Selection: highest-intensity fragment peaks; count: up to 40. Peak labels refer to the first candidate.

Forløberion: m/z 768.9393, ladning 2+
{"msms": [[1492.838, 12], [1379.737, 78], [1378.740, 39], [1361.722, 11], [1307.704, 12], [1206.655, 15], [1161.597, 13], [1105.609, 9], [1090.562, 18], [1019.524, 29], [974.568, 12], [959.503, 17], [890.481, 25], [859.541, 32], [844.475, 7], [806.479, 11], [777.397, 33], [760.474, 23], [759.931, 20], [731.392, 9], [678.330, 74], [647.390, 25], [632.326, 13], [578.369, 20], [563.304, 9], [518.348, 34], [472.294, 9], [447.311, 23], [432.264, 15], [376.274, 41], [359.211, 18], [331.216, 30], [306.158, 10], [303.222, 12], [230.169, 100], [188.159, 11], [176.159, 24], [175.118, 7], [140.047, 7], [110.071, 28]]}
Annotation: y1 +K(tmt) = 376.274 | y3 +TT = 578.369 | y5 +LD = 806.479 | b1 +(tmt)-E = 359.211 | b2 +L = 472.294 | b3 +C(cam) = 632.326 | b4 +V = 731.392 | b5 +L = 844.475 | b6 +D = 959.503 | b8 +TT = 1161.597 | a1 = 331.216 | p-H2O(2+) = 759.931 | tag ion = 230.169
Candidates, best first:
1. (tmt)-ELC(cam)VLDTTK(tmt)	99%
PTMs: a TMT 6/10/11-plex tag on the N-terminus, carbamidomethylation on C3 and a TMT 6/10/11-plex tag on K9
Calculated mass: 1535.8635 Da
Mass error: +0.4 ppm
Intensity explained: 33%
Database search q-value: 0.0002
Protein: Myotubularin phosphatase domain-containing protein (NEMVEDRAFT_v1g189208, A7SFD9)
Protein positions: 306-314
Taxon: Nematostella vectensis
Observed mass: 1535.864 Da
Residues the ladder does not order: none

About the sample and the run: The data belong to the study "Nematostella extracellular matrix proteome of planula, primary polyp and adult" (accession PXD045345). Source organism: Nematostella vectensis. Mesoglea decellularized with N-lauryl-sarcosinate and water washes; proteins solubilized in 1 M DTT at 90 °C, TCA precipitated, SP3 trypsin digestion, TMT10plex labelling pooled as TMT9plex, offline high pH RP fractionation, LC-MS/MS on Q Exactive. Sample details: material: decellularized mesoglea (extracellular matrix). The digesting enzyme was trypsin. The mass spectrometer used for acquisition was Q Exactive.